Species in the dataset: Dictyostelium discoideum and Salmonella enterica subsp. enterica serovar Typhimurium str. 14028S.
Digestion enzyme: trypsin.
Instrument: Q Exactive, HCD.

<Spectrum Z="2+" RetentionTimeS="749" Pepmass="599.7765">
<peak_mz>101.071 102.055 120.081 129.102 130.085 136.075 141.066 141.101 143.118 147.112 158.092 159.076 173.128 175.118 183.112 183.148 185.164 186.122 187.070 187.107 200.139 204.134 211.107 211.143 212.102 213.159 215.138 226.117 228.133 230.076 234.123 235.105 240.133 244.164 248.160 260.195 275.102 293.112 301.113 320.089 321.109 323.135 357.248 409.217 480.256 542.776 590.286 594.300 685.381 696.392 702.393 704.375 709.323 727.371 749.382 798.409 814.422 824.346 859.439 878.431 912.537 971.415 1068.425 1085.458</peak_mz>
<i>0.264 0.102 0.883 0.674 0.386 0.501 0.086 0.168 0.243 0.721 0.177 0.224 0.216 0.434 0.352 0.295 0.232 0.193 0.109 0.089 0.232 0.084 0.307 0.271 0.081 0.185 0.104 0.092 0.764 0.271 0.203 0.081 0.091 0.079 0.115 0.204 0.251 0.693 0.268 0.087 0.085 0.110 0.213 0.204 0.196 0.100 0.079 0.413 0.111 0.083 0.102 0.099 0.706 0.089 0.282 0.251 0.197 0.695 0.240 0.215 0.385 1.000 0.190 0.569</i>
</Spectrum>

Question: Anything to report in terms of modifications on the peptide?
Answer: No reportable modification.

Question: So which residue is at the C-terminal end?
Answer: The residue is arginine (R).

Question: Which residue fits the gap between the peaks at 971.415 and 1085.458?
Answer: The gap comes to 114.043. The residue that fits is asparagine (N), residue mass 114.043.

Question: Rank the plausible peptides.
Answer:
1. INFDDNASFR | 0.99

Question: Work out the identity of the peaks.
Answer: 175.118 [y1]; 409.217 [y3]; 480.256 [y4]; 594.300 [y5]; 709.323 [y6]; 824.346 [y7]; 971.415 [y8]; 1085.458 [y9]; 228.133 [b2]; 158.092 [y1-NH3]; 1068.425 [y9-NH3]; 211.107 [b2-NH3]; 200.139 [a2]; 301.113 [DNA internal]; 120.081 [imm F]

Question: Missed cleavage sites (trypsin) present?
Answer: None present.

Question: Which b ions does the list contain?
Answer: b2.

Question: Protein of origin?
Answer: Succinate--CoA ligase [GDP-forming] subunit beta, mitochondrial (scsB, Q869S7, Dictyostelium discoideum), residues 249 to 258.

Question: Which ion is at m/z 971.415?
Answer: The annotation at m/z 971.415 is y8, which stands for the last 8 residues (FDDNASFR), charge 1+.